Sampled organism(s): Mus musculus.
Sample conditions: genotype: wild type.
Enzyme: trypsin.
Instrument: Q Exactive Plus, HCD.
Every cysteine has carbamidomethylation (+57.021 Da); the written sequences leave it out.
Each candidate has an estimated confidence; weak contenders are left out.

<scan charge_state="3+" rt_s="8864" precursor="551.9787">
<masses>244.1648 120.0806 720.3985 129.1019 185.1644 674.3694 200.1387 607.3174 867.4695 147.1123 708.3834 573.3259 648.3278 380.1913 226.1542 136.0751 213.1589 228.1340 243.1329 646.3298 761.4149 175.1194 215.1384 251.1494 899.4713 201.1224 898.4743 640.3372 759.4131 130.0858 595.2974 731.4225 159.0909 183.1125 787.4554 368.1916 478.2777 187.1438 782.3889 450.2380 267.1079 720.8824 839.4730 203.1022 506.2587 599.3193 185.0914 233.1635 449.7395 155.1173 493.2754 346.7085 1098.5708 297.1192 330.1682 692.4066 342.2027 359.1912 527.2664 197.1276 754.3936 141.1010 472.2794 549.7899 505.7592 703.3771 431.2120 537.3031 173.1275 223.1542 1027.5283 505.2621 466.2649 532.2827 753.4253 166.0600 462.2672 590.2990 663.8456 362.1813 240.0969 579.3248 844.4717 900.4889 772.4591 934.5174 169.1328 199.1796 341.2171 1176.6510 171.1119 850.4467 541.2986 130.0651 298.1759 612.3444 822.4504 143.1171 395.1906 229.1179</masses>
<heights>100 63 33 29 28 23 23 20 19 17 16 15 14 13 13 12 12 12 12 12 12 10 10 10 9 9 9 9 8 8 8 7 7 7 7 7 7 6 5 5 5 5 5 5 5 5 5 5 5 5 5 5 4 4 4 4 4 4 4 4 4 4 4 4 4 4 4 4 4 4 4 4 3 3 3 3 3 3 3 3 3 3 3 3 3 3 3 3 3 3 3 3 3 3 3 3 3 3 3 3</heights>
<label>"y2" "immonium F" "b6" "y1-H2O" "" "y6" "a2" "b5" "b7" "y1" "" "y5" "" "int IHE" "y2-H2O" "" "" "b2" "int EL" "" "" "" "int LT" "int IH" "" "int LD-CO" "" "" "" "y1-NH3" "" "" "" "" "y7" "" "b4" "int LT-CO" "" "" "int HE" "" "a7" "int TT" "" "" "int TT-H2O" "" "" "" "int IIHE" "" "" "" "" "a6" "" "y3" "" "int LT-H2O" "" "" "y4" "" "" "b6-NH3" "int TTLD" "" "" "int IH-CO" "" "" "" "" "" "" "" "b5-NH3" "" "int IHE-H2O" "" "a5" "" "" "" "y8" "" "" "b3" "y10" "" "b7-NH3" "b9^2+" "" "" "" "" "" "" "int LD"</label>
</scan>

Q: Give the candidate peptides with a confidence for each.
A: NIIHELFLTTLDPK (prob. 0.99)
Further peaks fit a co-eluting peptide: LVLEVAQHLGESTVR [z=3] - y1 175.1194, b2 213.1589, y4 462.2672, y6 648.3278, y7 761.4149, y8 898.4743